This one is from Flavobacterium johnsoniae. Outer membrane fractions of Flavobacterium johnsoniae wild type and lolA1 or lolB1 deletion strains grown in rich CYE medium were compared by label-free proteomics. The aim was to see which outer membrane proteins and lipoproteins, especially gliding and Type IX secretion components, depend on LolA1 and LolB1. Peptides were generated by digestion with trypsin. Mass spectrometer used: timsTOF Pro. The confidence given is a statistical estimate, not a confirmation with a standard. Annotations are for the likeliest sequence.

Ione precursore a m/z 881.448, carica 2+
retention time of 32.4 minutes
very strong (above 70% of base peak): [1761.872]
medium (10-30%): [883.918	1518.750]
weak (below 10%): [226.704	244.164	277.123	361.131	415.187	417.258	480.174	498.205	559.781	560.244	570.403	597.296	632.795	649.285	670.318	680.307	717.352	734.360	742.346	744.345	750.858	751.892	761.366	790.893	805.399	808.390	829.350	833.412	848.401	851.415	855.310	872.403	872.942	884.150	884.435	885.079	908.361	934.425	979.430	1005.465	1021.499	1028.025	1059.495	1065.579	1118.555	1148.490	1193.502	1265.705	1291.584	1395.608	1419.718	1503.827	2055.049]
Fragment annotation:
ion	m/z
y_2	244.164
y_5	570.403
y_13++	751.892
b_4	361.131
b_8	829.350
b_8++	415.187
b_12	1291.584
b_14	1518.750
b_15++	808.390
b_7-H2O	680.307
b_14-H2O++	750.858
prec-NH3++	872.942
prec	1761.872
Leading candidate: GSDTHSLMFTDVKVPK 90%
Mods: none
Formula: C77H124N20O25S
Monoisotopic mass: 1760.8767 Da
Bond coverage: 7 of 15
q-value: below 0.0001
Source protein: Cyclohex-1-ene-1-carbonyl-CoA dehydrogenase (SAMN05444388_103441, A0A1M5LF86)
Precursor neutral mass: 1760.881 Da
Order not fixed by the main ion series: G1-D3, H5-M8, F9-D11, K13-V14